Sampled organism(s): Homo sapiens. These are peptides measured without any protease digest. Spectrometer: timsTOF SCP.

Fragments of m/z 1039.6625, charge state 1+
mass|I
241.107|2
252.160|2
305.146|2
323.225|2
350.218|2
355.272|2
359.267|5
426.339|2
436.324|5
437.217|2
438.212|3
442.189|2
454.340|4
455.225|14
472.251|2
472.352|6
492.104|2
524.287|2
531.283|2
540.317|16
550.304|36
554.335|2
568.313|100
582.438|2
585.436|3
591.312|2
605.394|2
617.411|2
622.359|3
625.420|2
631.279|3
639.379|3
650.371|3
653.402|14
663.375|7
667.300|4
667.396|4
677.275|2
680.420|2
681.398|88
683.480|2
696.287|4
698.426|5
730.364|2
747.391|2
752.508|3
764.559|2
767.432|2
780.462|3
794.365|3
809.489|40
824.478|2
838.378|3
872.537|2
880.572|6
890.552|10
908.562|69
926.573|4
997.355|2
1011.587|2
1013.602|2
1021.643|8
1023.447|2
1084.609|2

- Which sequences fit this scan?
  #1 [Gln->pyro-Glu]-QQSKILKVI	very strong

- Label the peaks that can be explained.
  [(355.27, "KIL internal"), (359.27, "y3"), (437.22, "b4-18"), (454.34, "y4-18"), (455.23, "b4"), (472.35, "y4"), (540.32, "a5"), (550.30, "b5-18"), (568.31, "b5"), (585.44, "y5"), (653.40, "a6"), (681.40, "b6"), (809.49, "b7"), (880.57, "a8"), (890.55, "b8-18"), (908.56, "b8"), (1021.64, "precursor-18")]

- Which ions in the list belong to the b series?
  b4, b5, b6, b7 and b8.

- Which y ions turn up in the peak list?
  y3, y4 and y5.

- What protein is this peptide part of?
  Heat shock protein HSP 90-alpha (HSP90AA1, P07900), residues 404 to 412; the same sequence is also encoded elsewhere (other genes: 1).